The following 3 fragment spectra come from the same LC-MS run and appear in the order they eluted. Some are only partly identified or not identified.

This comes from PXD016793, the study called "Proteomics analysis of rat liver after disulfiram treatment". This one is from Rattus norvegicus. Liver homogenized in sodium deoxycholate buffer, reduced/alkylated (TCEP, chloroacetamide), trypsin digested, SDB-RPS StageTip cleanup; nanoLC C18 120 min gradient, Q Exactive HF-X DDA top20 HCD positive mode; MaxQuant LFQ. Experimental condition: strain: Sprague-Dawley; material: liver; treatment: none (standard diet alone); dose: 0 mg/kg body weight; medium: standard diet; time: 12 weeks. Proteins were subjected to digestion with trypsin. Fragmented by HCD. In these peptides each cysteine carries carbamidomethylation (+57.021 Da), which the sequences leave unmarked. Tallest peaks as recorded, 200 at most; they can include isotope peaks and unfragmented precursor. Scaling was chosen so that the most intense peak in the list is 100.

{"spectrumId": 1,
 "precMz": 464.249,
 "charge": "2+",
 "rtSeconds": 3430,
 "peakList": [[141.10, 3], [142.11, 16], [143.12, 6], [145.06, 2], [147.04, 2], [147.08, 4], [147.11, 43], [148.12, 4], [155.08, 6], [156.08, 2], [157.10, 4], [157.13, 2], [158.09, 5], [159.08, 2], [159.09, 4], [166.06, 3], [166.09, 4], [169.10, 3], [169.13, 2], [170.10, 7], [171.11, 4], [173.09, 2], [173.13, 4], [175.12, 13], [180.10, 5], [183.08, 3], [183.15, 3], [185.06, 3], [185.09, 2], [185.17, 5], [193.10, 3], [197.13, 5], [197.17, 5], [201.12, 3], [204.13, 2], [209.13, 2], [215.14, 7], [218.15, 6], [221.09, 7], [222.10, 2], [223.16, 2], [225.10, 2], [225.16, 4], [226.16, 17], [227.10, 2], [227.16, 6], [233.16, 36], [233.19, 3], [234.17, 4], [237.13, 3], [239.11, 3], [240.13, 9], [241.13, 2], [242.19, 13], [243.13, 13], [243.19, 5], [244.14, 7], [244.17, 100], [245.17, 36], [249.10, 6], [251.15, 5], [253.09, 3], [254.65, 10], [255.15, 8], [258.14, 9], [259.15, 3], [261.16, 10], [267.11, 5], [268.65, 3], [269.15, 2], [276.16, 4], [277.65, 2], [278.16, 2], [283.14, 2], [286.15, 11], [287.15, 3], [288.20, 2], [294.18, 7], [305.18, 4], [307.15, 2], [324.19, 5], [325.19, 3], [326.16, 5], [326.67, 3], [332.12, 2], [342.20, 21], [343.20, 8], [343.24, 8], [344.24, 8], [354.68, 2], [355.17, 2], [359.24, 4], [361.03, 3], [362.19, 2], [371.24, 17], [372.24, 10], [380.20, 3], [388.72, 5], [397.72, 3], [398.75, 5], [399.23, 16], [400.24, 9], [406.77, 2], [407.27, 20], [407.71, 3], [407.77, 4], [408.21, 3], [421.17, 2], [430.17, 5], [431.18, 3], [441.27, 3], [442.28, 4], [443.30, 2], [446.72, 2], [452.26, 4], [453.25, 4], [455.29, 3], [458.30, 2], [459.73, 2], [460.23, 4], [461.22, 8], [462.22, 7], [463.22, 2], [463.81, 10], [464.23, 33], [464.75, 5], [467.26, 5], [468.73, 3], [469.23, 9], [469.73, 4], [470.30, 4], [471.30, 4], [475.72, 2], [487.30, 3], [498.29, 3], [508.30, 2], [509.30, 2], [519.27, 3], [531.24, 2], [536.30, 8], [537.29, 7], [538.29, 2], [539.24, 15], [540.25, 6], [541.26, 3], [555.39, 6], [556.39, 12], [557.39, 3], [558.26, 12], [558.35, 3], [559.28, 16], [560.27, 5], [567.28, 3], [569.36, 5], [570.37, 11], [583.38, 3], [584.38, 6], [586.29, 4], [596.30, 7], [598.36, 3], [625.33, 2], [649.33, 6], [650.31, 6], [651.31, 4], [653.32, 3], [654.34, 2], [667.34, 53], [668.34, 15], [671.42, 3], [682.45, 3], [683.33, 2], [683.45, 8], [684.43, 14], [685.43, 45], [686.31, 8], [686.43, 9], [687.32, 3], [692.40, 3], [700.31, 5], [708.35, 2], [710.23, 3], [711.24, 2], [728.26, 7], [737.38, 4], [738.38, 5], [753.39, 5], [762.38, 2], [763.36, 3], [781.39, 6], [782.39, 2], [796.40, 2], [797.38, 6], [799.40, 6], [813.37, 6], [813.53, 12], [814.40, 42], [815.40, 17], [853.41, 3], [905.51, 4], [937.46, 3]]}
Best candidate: no confident match

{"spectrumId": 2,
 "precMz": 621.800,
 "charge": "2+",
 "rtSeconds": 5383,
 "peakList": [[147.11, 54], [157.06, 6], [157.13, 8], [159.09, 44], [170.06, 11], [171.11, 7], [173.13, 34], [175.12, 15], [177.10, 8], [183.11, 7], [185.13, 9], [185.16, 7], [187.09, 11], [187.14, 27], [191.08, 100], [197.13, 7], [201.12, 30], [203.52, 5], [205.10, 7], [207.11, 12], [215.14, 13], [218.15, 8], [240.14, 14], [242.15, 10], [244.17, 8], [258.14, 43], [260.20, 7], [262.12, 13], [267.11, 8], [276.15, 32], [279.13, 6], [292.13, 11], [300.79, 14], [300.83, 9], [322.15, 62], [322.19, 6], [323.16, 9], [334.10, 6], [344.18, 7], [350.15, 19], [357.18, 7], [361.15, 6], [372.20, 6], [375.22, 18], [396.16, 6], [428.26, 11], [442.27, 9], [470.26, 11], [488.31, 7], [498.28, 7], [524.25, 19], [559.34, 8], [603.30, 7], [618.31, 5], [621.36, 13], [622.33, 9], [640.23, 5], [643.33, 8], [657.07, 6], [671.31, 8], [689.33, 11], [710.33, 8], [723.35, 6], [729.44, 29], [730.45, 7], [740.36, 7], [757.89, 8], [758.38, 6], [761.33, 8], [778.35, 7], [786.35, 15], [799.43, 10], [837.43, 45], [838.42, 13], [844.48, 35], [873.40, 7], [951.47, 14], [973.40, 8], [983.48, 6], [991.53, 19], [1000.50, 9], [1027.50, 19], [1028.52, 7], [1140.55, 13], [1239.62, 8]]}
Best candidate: SGFNPNQGFFK
P(correct): 0.75
Peak identities: 147.11 is y1, 292.13 is b3, 498.28 is y4, 837.43 is y7, 951.47 is y8

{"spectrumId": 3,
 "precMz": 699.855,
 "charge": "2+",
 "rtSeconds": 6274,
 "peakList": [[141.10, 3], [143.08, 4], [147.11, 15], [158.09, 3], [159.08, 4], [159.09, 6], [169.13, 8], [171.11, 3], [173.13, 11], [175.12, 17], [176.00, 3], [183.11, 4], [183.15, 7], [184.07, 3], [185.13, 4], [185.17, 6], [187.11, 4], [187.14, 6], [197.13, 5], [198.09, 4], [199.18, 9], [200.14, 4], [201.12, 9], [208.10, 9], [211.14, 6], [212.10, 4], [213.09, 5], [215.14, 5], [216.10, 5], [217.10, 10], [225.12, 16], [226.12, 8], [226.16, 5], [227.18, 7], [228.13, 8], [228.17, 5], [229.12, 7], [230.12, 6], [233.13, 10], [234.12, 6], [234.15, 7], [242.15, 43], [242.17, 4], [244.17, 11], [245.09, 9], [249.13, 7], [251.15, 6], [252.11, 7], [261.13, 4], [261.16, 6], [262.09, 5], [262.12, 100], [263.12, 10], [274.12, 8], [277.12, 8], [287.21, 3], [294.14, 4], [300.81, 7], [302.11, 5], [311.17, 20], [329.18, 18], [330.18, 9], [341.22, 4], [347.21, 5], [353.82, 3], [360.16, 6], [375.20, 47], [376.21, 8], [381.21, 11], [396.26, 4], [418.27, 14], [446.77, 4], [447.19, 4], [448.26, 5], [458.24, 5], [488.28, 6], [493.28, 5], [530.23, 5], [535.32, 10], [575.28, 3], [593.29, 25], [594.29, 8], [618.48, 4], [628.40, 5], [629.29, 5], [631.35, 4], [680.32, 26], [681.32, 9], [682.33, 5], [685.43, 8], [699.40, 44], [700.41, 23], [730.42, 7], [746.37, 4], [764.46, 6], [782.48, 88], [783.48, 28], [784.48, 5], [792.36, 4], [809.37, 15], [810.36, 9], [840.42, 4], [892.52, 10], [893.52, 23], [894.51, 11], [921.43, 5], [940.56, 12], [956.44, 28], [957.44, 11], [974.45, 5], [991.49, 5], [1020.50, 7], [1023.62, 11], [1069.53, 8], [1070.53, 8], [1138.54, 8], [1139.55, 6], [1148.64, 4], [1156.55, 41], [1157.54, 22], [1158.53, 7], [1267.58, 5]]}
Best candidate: unidentified
Seems to contain ions of: LQSLFESPDFSK (2+), giving 147.11 is y1, 234.15 is y2, 242.15 is b2, 329.18 is b3, 381.21 is y3, 593.29 is y5, 680.32 is y6, 809.37 is y7, 956.44 is y8, 1156.55 is y10